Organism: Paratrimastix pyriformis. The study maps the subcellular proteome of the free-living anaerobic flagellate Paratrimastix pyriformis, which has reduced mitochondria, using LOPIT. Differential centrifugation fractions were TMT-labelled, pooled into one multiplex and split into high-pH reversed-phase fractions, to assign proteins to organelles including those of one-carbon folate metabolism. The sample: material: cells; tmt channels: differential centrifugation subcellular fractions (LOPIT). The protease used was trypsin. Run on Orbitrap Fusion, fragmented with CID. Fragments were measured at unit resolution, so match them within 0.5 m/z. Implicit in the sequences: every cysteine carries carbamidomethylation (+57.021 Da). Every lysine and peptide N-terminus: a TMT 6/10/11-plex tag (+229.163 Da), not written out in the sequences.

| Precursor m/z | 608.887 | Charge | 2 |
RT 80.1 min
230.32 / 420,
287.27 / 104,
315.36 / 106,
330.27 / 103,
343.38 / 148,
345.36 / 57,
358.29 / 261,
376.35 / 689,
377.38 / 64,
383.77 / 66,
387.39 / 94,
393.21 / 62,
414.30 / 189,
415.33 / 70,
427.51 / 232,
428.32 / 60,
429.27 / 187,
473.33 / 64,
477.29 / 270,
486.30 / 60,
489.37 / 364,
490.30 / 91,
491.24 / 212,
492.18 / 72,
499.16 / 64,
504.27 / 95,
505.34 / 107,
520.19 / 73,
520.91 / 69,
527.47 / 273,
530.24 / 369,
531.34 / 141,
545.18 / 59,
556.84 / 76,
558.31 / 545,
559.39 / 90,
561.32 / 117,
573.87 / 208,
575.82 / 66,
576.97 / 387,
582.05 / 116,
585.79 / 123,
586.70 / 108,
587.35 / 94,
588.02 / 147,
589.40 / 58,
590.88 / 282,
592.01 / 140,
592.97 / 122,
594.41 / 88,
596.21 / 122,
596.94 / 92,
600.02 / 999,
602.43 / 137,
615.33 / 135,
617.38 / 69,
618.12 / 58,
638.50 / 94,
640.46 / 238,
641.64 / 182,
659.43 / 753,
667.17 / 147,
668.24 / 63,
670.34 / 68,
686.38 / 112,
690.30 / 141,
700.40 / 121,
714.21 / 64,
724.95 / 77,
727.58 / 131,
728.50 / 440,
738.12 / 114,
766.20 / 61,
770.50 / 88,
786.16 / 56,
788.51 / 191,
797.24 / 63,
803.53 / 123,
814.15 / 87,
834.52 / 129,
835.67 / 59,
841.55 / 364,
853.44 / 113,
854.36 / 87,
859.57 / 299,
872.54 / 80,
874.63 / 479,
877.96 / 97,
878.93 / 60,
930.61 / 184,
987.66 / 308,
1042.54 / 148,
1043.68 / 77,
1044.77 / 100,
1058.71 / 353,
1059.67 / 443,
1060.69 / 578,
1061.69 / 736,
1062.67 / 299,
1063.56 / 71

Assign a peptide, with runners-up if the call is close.
GAAEGLLK [confident, 99%]

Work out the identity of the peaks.
y1: 376.35
y2: 489.37
y3: 602.43
y4: 659.43
y5: 788.51
y6: 859.57
y7: 930.61
b1: 287.27
b2: 358.29
b3: 429.27
b4: 558.31
b5: 615.33
b6: 728.50
b7: 841.55
y5-H2O: 770.50
a2: 330.27
precursor-H2O²⁺: 600.02
y1 M+1: 377.38
y2 M+1: 490.30
b4 M+1: 559.39

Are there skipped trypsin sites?
Count: 0.

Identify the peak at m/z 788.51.
Peak at m/z 788.51, assigned y5: the last 5 residues (EGLLK), charge 1+.

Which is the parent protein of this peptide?
Heterogeneous nuclear ribonucleoprotein Q (PAPYR_5924, A0ABQ8UK91), residues 62 to 69.